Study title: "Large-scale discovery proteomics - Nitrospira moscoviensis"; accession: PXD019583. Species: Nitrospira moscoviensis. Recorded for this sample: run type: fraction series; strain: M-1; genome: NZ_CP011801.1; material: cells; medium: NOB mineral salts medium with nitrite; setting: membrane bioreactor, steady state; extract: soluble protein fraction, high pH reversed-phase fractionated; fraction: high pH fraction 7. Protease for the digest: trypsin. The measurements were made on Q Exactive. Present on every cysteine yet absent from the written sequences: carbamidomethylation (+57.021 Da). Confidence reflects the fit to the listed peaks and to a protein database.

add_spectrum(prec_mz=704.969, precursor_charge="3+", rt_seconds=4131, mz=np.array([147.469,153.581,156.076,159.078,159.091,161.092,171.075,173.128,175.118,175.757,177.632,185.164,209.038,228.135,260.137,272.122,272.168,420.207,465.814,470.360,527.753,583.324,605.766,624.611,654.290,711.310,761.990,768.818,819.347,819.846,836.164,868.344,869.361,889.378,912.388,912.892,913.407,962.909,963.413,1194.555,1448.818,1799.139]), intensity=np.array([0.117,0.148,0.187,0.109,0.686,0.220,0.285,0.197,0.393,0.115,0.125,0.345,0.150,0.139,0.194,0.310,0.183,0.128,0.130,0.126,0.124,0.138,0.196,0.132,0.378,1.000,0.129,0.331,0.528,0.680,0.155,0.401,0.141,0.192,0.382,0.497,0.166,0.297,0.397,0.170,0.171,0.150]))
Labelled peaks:
175.118: y1
868.344: y6
605.766: y8(2+)
654.290: y9(2+)
711.310: y10(2+)
768.818: y11(2+)
819.347: y12(2+)
912.388: y13(2+)
962.909: y14(2+)
171.075: b2-H2O
272.122: b3-H2O
161.092: a2
159.091: immonium W
819.846: y12(2+) iso1
912.892: y13(2+) iso1
963.413: y14(2+) iso1
Likeliest peptide: STTWTDNPWRPFCCER
Assignment confidence: 0.99
Competing matches: n/a
Share of listed intensity explained: 63%
Protein's organism: Nitrospira moscoviensis
Observed mass: 2111.885 Da
Order not shown by the fragments: S1-T2, W9-R10, P11-E15